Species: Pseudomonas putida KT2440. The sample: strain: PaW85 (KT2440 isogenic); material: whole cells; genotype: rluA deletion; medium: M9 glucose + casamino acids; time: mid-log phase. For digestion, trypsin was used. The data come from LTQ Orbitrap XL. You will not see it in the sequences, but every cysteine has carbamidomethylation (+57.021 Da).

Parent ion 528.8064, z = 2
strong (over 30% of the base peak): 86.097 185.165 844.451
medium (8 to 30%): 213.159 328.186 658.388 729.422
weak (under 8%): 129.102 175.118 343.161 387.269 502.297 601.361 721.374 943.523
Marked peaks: 175.118 y1 +R, 387.269 y3 +IV, 502.297 y4 +D, 601.361 y5 +V, 658.388 y6 +G, 729.422 y7 +A, 844.451 y8 +D, 943.523 y9 +V, 213.159 b2 +LV, 328.186 b3 +D, 185.165 a2, 343.161 internal-VDAG, 86.097 imm. L/I
What it could be: {"LVDAGVDIVR": "99%"}
Modifications: none
Precursor mass error: +0.7 ppm
Matched intensity: 99%
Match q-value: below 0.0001
Source protein: 4-hydroxy-3-methylbut-2-en-1-yl diphosphate synthase (flavodoxin) (ispG, Q88PJ7)
Residues: 51-60
Observed mass: 1055.598 Da
Order taken from the database: I8-V9